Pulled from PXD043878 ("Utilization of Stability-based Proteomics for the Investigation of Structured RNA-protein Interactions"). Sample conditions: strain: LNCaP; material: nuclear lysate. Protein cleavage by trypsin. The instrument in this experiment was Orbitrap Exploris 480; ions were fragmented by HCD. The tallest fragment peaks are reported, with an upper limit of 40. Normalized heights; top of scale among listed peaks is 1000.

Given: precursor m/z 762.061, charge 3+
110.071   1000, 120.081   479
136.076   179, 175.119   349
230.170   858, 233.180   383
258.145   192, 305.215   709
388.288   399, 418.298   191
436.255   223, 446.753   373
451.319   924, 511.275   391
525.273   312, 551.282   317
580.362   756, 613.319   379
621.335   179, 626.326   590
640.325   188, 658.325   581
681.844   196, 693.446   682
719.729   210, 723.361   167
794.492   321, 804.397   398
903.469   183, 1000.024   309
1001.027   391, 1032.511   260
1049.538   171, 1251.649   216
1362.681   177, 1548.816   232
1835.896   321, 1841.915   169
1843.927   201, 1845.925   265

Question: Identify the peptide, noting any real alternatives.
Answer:
- (tmtpro)-MDRNVEM(ox)FM(ox)TIEK(tmtpro)	0.99

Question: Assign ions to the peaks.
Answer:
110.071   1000 ?, 120.081   479 immonium F
136.076   179 ?, 175.119   349 ?
230.170   858 ?, 233.180   383 ?
258.145   192 ?, 305.215   709 tag ion
388.288   399 ?, 418.298   191 ?
436.255   223 b1, 446.753   373 ?
451.319   924 y1, 511.275   391 ?
525.273   312 b6^2+, 551.282   317 b2
580.362   756 y2, 613.319   379 ?
621.335   179 ?, 626.326   590 ?
640.325   188 ?, 658.325   581 ?
681.844   196 ?, 693.446   682 y3
719.729   210 ?, 723.361   167 ?
794.492   321 y4, 804.397   398 b4-NH3
903.469   183 b5-NH3, 1000.024   309 ?
1001.027   391 ?, 1032.511   260 b6-NH3
1049.538   171 b6, 1251.649   216 ?
1362.681   177 ?, 1548.816   232 ?
1835.896   321 ?, 1841.915   169 ?
1843.927   201 ?, 1845.925   265 ?

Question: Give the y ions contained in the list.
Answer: y1, y2, y3 and y4.

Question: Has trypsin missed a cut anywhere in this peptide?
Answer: The count is 1, after R3.

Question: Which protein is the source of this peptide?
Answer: SWI/SNF complex subunit SMARCC2 (SMARCC2, Q8TAQ2), residues 117 to 129.